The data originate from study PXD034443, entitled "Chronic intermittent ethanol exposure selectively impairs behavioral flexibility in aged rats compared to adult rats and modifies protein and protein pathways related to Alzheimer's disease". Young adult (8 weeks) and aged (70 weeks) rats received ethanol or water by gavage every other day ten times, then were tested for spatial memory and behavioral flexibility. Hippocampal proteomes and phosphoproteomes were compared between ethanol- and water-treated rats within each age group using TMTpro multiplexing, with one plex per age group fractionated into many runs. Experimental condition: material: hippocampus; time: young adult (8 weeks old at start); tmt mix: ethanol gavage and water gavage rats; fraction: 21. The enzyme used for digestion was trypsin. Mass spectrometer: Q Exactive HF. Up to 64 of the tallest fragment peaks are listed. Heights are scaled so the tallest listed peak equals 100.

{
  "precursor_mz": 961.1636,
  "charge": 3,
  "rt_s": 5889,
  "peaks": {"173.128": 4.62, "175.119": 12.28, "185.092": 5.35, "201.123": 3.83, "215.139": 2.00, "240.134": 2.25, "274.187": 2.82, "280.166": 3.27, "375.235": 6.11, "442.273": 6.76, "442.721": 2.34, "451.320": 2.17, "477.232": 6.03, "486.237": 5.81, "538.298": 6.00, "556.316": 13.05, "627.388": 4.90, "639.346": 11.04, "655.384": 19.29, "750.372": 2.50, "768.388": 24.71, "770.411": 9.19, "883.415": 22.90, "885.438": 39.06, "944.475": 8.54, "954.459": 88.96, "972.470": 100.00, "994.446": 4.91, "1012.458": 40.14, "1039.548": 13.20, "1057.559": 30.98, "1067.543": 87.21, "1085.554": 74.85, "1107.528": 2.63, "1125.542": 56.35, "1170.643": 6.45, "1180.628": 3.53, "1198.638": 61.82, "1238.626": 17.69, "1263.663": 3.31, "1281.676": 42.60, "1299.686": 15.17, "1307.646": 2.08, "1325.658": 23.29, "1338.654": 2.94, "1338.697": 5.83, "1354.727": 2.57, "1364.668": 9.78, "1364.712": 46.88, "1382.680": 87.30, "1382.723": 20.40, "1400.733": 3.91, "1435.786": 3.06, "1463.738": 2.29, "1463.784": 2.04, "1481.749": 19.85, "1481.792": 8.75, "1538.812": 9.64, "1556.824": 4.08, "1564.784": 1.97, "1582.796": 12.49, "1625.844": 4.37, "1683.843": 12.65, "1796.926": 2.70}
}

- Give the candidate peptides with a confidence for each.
  (tmtpro)-HNVDDSLLTTVGSLLEDETYTVR
Probability: 99%

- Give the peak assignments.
  y(1) +R at 175.119, y(2) +V at 274.187, y(3) +T at 375.235, y(4) +Y at 538.298, y(5) +T at 639.346, y(6) +E at 768.388, y(7) +D at 883.415, y(8) +E at 1012.458, y(9) +L at 1125.542, y(10) +L at 1238.626, y(11) +S at 1325.658, y(12) +G at 1382.680, y(13) +V at 1481.749, y(14) +T at 1582.796, y(15) +T at 1683.843, y(16) +L at 1796.926, b(1) +(tmtpro)-H at 442.273, b(2) +N at 556.316, b(3) +V at 655.384, b(4) +D at 770.411, b(5) +D at 885.438, b(6) +S at 972.470, b(7) +L at 1085.554, b(8) +L at 1198.638, b(9) +T at 1299.686, b(10) +T at 1400.733, b(12) +VG at 1556.824, b(17)^2 at 1057.559, y(6)-H2O at 750.372, y(8)-H2O at 994.446, y(9)-H2O at 1107.528, y(11)-H2O at 1307.646, y(12)-H2O at 1364.668, y(13)-H2O at 1463.738, y(14)-H2O at 1564.784, b(6)-H2O at 954.459, b(7)-H2O at 1067.543, b(8)-H2O at 1180.628, b(9)-H2O at 1281.676, b(10)-H2O at 1382.723, b(11)-H2O at 1481.792, b(12)-H2O at 1538.812, b(13)-H2O at 1625.844, a(3) at 627.388, a(6) at 944.475, a(8) at 1170.643, internal SL-CO at 173.128, internal SL at 201.123, internal LT at 215.139

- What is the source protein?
  Receptor-type tyrosine-protein phosphatase S (Ptprs, Q64605), residues 465 to 487 (other genes whose proteins hold it: 3).